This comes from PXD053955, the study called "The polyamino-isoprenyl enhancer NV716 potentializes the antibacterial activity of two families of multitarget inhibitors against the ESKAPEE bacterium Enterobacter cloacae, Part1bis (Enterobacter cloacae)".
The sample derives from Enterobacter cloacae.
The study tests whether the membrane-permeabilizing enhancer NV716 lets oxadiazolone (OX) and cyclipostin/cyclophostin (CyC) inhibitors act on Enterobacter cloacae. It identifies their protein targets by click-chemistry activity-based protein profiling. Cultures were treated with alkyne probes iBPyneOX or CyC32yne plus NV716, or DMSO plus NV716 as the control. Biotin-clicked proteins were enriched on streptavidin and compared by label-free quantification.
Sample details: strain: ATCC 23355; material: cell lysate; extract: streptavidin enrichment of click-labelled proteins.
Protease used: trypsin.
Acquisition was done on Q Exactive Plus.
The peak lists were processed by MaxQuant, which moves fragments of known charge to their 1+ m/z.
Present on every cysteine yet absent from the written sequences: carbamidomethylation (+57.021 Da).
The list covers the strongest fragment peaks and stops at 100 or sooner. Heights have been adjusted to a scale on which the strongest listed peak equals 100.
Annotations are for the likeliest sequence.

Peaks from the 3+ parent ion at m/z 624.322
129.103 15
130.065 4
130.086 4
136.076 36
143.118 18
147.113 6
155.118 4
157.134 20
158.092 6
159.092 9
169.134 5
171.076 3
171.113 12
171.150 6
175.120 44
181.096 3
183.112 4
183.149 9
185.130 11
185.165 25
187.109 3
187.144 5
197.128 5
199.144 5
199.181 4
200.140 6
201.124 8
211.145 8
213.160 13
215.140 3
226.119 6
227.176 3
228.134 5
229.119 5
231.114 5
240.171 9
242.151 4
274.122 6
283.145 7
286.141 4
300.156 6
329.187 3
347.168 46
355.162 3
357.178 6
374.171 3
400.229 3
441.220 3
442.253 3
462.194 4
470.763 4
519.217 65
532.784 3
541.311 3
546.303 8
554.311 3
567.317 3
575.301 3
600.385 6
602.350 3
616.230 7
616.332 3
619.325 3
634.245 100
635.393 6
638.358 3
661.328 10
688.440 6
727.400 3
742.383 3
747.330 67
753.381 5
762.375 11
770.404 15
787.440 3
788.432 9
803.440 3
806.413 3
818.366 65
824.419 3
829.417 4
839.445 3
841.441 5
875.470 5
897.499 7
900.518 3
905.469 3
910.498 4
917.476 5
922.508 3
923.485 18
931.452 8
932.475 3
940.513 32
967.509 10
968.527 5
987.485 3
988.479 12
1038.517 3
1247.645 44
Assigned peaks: 143.118 internal-LG-CO | 157.134 internal-LA-CO | 158.092 y_1-NH3 | 171.113 internal-LG | 175.120 y_1 | 185.130 internal-LA | 185.165 a_2 | 201.124 internal-DL-CO | 213.160 b_2 | 229.119 internal-DL | 242.151 internal-GIA | 286.141 internal-DLG | 300.156 internal-ADL | 347.168 y_3 | 357.178 internal-ADLG | 374.171 y_7^2 | 442.253 b_8^2 | 462.194 y_4 | 470.763 b_9^2 | 519.217 y_5 | 554.311 b_11-NH3^2 | 567.317 b_5-NH3 | 616.230 y_6-H2O | 634.245 y_6 | 638.358 b_6-NH3 | 747.330 y_7 | 753.381 b_7-NH3 | 770.404 b_7 | 818.366 y_8 | 922.508 b_9-H2O | 923.485 b_9-NH3 | 931.452 y_9 | 940.513 b_9 | 988.479 y_10
Suggested sequence: VLAEK[+43.0058]ADLGIALDGDGDR, highly likely
PTMs: carbamylation on K5; Chemical formula: C78H131N23O30; Calculated mass: 1869.9432 Da; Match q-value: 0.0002; Neutral mass: 1869.944 Da